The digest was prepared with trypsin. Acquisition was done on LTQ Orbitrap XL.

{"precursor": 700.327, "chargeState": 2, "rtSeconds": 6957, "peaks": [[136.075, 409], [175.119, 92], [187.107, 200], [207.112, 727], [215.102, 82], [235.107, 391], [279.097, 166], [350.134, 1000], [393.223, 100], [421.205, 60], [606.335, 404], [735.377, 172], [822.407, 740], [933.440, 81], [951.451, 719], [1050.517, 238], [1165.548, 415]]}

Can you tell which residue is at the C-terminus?
Arginine, written R.

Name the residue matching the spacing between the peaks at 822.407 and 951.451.
Delta = 129.044; match: glutamate (E) (residue mass 129.043).

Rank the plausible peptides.
AYDVESEGGVAFR, 99%

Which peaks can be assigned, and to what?
- 350.134: b3
- 822.407: y8
- 207.112: a2
- 951.451: y9
- 1165.548: y11
- 136.075: immonium Y
- 606.335: y6
- 235.107: b2
- 1050.517: y10
- 187.107: internal DV-CO
- 735.377: y7
- 279.097: internal YD
- 393.223: y3
- 175.119: y1
- 215.102: internal DV
- 933.440: y9-H2O